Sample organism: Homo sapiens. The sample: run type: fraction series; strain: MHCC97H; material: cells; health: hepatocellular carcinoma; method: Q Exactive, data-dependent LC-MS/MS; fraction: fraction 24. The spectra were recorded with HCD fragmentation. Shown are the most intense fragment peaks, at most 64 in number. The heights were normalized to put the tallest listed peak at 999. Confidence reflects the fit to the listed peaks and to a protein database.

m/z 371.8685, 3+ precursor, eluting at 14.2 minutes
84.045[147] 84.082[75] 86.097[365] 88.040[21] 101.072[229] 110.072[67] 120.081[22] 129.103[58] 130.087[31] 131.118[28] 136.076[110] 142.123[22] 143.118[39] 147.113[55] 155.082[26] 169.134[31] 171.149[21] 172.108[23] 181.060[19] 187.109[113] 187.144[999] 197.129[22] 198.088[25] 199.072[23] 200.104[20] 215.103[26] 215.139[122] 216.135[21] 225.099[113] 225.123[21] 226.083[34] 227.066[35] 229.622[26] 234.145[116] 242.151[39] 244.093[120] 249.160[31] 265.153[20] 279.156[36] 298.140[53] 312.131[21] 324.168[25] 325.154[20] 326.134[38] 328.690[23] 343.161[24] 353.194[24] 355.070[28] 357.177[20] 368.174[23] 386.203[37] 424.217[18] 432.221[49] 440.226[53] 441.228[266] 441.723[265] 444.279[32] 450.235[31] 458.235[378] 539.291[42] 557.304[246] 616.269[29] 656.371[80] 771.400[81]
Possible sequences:
1. TLQDVVSHSK 99%
Mods: none
Calculated mass: 1112.5826 Da
Precursor error: +1.0 ppm
Bond coverage: 7 of 9
Neutral mass: 1112.584 Da
Residues whose order the peaks leave open: T1-L2, S7-H8
Peak annotations:
84.045[147] [immonium Q-NH3] 84.082[75] [immonium K-NH3] 86.097[365] [immonium L/I] 88.040[21] [immonium D] 101.072[229] [immonium Q] 110.072[67] [immonium H] 120.081[22] [none] 129.103[58] [y1-H2O] 130.087[31] [y1-NH3] 131.118[28] [none] 136.076[110] [none] 142.123[22] [none] 143.118[39] [none] 147.113[55] [y1] 155.082[26] [none] 169.134[31] [none] 171.149[21] [none] 172.108[23] [none] 181.060[19] [none] 187.109[113] [int(VS)] 187.144[999] [a2] 197.129[22] [b2-H2O] 198.088[25] [none] 199.072[23] [none] 200.104[20] [none] 215.103[26] [int(DV)] 215.139[122] [b2] 216.135[21] [y2-H2O] 225.099[113] [int(SH)] 225.123[21] [none] 226.083[34] [none] 227.066[35] [none] 229.622[26] [y4++] 234.145[116] [y2] 242.151[39] [int(LQ)] 244.093[120] [int(QD)] 249.160[31] [none] 265.153[20] [none] 279.156[36] [y5++] 298.140[53] [none] 312.131[21] [int(SHS)] 324.168[25] [int(VSH)] 325.154[20] [none] 326.134[38] [none] 328.690[23] [y6++] 343.161[24] [int(QDV)] 353.194[24] [y3-H2O] 355.070[28] [none] 357.177[20] [int(LQD)] 368.174[23] [none] 386.203[37] [y7++] 424.217[18] [none] 432.221[49] [b8-NH3++] 440.226[53] [y4-H2O] 441.228[266] [y8-H2O++] 441.723[265] [y8-NH3++] 444.279[32] [none] 450.235[31] [y8++] 458.235[378] [y4] 539.291[42] [none] 557.304[246] [y5] 616.269[29] [none] 656.371[80] [none] 771.400[81] [y7]